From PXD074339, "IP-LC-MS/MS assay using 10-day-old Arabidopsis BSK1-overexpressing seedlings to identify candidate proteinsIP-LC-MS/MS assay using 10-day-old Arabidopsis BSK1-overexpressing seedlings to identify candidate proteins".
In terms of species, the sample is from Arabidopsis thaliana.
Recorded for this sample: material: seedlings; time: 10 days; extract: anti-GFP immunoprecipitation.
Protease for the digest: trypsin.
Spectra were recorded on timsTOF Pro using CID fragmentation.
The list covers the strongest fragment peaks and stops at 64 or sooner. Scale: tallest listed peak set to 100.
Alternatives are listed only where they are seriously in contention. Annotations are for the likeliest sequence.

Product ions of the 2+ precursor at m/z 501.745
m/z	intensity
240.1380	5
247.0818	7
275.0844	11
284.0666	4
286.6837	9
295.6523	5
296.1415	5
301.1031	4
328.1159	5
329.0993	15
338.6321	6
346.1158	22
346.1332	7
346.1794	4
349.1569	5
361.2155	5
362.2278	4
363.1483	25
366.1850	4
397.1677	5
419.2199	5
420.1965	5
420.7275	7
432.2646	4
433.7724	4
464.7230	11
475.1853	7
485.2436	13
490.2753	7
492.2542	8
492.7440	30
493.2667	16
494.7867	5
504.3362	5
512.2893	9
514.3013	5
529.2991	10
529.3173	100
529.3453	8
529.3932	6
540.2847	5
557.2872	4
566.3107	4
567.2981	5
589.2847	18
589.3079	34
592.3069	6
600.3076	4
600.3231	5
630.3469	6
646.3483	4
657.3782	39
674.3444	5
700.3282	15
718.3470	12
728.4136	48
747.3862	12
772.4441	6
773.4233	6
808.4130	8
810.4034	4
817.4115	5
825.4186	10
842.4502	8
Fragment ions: y5 = 529.3173, y7 = 728.4136, y6 = 657.3782, precursor-H2O(2+) = 492.7440, b3 = 346.1158, b3-NH3 = 329.0993, b2 = 275.0844, y8-NH3 = 825.4186, y5-NH3 = 512.2893, y8 = 842.4502, a2 = 247.0818, y3 = 361.2155, b3-H2O = 328.1159, y4 = 432.2646
Sequences that fit:
  C[+57.0215]NAQPASVR: very high
Formula: C39H67N15O14S
Theoretical neutral mass: 1001.4713 Da
Explained intensity: 45%
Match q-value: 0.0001
Observed mass: 1001.475 Da